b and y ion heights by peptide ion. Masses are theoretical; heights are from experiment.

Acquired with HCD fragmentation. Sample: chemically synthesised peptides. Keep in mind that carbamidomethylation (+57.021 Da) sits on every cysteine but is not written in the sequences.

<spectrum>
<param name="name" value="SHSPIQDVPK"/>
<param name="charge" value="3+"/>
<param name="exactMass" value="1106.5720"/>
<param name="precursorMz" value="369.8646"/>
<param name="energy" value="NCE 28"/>
<mz_values>147.1128 205.0951 225.0982 244.1656 261.6372 293.6634 312.1302 343.2340 409.1830 458.2609 522.2671 586.3195 765.3526</mz_values>
<intensity_values>0.10 0.01 0.23 1.00 0.02 0.02 0.27 0.13 0.22 0.27 0.24 0.25 0.03</intensity_values>
<annotation>"y1" "b4^2+" "b2" "y2" "b5^2+" "y5^2+" "b3" "y3" "b4" "y4" "b5" "y5" "b7"</annotation>
</spectrum>

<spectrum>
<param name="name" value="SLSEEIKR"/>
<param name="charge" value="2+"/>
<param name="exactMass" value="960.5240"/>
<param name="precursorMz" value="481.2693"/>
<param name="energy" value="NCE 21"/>
<mz_values>175.1190 201.1234 288.1554 303.2139 381.2112 416.2980 417.1980 437.7533 545.3406 546.2406 659.3246 674.3832 761.4152</mz_values>
<intensity_values>0.08 0.30 0.05 0.04 0.66 0.06 0.01 0.12 0.10 0.03 0.01 0.14 1.00</intensity_values>
<annotation>"y1" "b2" "b3" "y2" "y6^2+" "y3" "b4" "y7^2+" "y4" "b5" "b6" "y5" "y6"</annotation>
</spectrum>

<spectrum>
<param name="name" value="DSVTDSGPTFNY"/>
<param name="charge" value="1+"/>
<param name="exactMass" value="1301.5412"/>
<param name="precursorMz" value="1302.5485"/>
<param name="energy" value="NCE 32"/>
<mz_values>182.0812 203.0663 296.1241 302.1347 403.1823 443.1925 518.2093 544.2402 605.2413 641.2930 662.2628 698.3144 759.3156 785.3464 860.3632 1007.4316</mz_values>
<intensity_values>0.02 0.08 0.24 0.13 0.28 0.32 0.23 0.10 0.31 1.00 0.18 0.32 0.02 0.10 0.09 0.04</intensity_values>
<annotation>"y1" "b2" "y2" "b3" "b4" "y3" "b5" "y4" "b6" "y5" "b7" "y6" "b8" "y7" "b9" "b10"</annotation>
</spectrum>

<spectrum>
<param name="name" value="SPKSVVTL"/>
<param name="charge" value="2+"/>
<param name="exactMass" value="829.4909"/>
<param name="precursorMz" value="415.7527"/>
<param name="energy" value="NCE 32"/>
<mz_values>132.1019 185.0921 233.1496 313.1870 350.2054 400.2191 499.2875 598.3559 699.4036</mz_values>
<intensity_values>0.92 0.15 1.00 0.24 0.05 0.19 0.61 0.94 0.19</intensity_values>
<annotation>"y1" "b2" "y2" "b3" "b7^2+" "b4" "b5" "b6" "b7"</annotation>
</spectrum>

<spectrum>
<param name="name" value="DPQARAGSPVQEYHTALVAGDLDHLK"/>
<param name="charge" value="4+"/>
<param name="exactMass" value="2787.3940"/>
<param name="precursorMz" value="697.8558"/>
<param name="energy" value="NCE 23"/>
<mz_values>399.2112 434.7298 440.7172 490.2514 570.2728 607.9675 669.3495 698.3602 740.3937 783.3744 797.4152 854.9055 868.4523 905.4601 911.4476 960.9818</mz_values>
<intensity_values>0.01 0.03 0.01 0.01 0.01 0.01 0.08 1.00 0.01 0.02 0.06 0.02 0.05 0.02 0.08 0.03</intensity_values>
<annotation>"y7^2+" "y8^2+" "b9^2+" "b10^2+" "b16^3+" "b17^3+" "y18^3+" "y19^3+" "y6" "b8" "y7" "b16^2+" "y8" "y16^2+" "b17^2+" "b18^2+"</annotation>
</spectrum>

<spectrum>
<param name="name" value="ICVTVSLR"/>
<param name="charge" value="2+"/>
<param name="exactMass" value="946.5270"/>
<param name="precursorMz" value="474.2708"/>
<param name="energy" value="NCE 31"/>
<mz_values>175.1190 274.1220 288.2030 373.1904 375.2350 417.7287 474.3035 575.3511 674.4196 834.4502</mz_values>
<intensity_values>0.08 0.33 0.01 0.02 0.09 0.04 0.13 0.66 1.00 0.52</intensity_values>
<annotation>"y1" "b2" "y2" "b3" "y3" "y7^2+" "y4" "y5" "y6" "y7"</annotation>
</spectrum>

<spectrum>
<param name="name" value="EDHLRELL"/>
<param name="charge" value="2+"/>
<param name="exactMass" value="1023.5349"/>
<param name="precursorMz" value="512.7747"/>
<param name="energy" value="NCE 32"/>
<mz_values>132.1019 245.0768 245.1860 326.1641 382.1357 390.6854 390.7400 447.2274 448.2534 530.3297 643.4138 651.3209 780.3635 893.4476 895.4996</mz_values>
<intensity_values>0.26 0.03 0.09 0.11 0.20 0.31 1.00 0.38 0.21 0.54 0.81 0.04 0.13 0.09 0.08</intensity_values>
<annotation>"y1" "b2" "y2" "b5^2+" "b3" "b6^2+" "y6^2+" "b7^2+" "y7^2+" "y4" "y5" "b5" "b6" "b7" "y7"</annotation>
</spectrum>

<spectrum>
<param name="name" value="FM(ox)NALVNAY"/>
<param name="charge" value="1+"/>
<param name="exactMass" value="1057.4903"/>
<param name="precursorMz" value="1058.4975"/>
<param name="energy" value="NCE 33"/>
<mz_values>182.0812 253.1183 295.1111 367.1612 409.1540 466.2296 480.1911 593.2752 650.3508 692.3436 877.4236</mz_values>
<intensity_values>0.01 0.02 0.55 0.03 0.63 0.01 1.00 0.20 0.08 0.06 0.03</intensity_values>
<annotation>"y1" "y2" "b2" "y3" "b3" "y4" "b4" "b5" "y6" "b6" "b8"</annotation>
</spectrum>

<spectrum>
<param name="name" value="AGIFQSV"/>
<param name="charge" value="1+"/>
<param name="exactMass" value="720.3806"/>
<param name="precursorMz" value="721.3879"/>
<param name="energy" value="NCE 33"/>
<mz_values>118.0863 129.0659 205.1183 242.1499 333.1768 389.2183 480.2453 517.2769 604.3090</mz_values>
<intensity_values>0.18 0.03 0.07 1.00 0.23 0.36 0.06 0.11 0.04</intensity_values>
<annotation>"y1" "b2" "y2" "b3" "y3" "b4" "y4" "b5" "b6"</annotation>
</spectrum>

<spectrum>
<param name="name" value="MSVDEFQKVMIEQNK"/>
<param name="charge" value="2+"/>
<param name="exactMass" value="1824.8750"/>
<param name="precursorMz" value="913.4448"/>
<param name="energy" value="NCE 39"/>
<mz_values>147.1128 219.0798 261.1557 389.2143 433.1751 483.2235 518.2569 562.2177 631.3409 762.3815 861.4499 989.5448 1064.5081 1195.5486 1264.6719</mz_values>
<intensity_values>0.49 1.00 0.92 0.31 0.47 0.26 0.47 0.14 0.46 0.50 0.32 0.28 0.32 0.09 0.10</intensity_values>
<annotation>"y1" "b2" "y2" "y3" "b4" "b8^2+" "y4" "b5" "y5" "y6" "y7" "y8" "b9" "b10" "y10"</annotation>
</spectrum>

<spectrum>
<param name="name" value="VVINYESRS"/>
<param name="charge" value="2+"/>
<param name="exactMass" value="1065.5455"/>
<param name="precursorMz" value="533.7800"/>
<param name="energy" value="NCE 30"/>
<mz_values>106.0499 199.1441 262.1510 312.2282 321.1481 349.1830 426.2711 434.7116 478.2256 484.2458 641.2889 755.3318 868.4159 967.4843</mz_values>
<intensity_values>0.03 0.61 0.01 0.05 0.01 0.14 0.02 0.09 0.18 0.02 0.34 0.75 1.00 0.10</intensity_values>
<annotation>"y1" "b2" "y2" "b3" "y5^2+" "y3" "b4" "y7^2+" "y4" "y8^2+" "y5" "y6" "y7" "y8"</annotation>
</spectrum>

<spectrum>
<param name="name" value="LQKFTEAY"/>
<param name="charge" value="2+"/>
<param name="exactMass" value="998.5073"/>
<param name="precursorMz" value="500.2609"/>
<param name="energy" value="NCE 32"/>
<mz_values>182.0812 242.1499 253.1183 370.2449 374.2054 409.7240 517.3133 630.2770 747.4036 758.3719 818.4407 886.4305</mz_values>
<intensity_values>1.00 0.21 0.26 0.03 0.02 0.01 0.06 0.01 0.06 0.18 0.05 0.04</intensity_values>
<annotation>"y1" "b2" "y2" "b3" "b6^2+" "b7^2+" "b4" "y5" "b6" "y6" "b7" "y7"</annotation>
</spectrum>

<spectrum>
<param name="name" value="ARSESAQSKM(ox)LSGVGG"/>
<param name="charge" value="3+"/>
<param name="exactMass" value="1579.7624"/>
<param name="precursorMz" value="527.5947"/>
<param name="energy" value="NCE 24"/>
<mz_values>133.0608 228.1455 232.1292 289.1506 301.6483 365.6776 376.1827 409.1936 444.2201 490.2475 531.2521 546.7587 602.2892 603.3008 646.8168 675.3275 724.8618 730.3478 753.3725 764.3971 817.3799 851.4291 945.4749</mz_values>
<intensity_values>0.74 0.03 0.06 0.03 0.03 0.05 0.02 0.02 0.05 0.02 0.06 0.04 0.17 0.18 0.20 1.00 0.96 0.22 0.03 0.01 0.08 0.04 0.02</intensity_values>
<annotation>"y2" "b2" "y3" "y4" "b6^2+" "b7^2+" "y5" "b8^2+" "b4" "y10^2+" "b5" "b10^2+" "b6" "b11^2+" "b12^2+" "b13^2+" "b14^2+" "b7" "b15^2+" "y8" "b8" "y9" "b9"</annotation>
</spectrum>